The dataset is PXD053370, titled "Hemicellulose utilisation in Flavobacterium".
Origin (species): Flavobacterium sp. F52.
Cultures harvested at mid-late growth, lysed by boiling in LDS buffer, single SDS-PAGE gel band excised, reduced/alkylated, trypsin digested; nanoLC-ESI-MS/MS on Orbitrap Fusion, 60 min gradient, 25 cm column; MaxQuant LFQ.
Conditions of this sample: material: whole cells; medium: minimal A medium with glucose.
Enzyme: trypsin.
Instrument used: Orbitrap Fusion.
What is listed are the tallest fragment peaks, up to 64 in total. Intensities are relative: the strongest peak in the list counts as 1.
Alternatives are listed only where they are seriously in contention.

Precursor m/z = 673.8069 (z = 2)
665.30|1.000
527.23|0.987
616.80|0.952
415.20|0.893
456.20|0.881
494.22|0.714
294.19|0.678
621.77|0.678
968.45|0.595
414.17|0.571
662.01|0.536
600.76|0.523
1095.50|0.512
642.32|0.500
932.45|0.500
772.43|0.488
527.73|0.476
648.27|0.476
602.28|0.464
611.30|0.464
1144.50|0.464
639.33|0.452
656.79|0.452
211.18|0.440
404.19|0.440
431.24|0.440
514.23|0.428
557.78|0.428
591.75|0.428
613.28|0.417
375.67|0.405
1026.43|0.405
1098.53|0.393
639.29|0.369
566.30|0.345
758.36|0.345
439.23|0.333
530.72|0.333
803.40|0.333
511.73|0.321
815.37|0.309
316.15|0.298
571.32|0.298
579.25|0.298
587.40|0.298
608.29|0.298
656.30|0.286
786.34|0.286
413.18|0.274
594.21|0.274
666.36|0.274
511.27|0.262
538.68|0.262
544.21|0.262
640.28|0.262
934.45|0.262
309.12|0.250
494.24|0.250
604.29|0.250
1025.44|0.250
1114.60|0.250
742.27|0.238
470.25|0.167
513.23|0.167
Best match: NHYESEVGHFK
Reliability: near certain, 99%
Mods: none
Monoisotopic mass: 1345.6051 Da
Error: -4.4 ppm
Share of listed intensity explained: 22%
Measured neutral mass: 1345.599 Da
Residues whose order the peaks leave open: S5-G8, H9-F10
Peaks accounted for: y3 = 431.24, y7 = 803.40, y8 = 932.45, y9 = 1095.50, y10++ = 616.80, b4 = 544.21, b10++ = 600.76, y4-H2O = 470.25, y10-NH3++ = 608.29, b6-H2O = 742.27, b10-H2O++ = 591.75, parent-NH3++ = 665.30, int. SEV = 316.15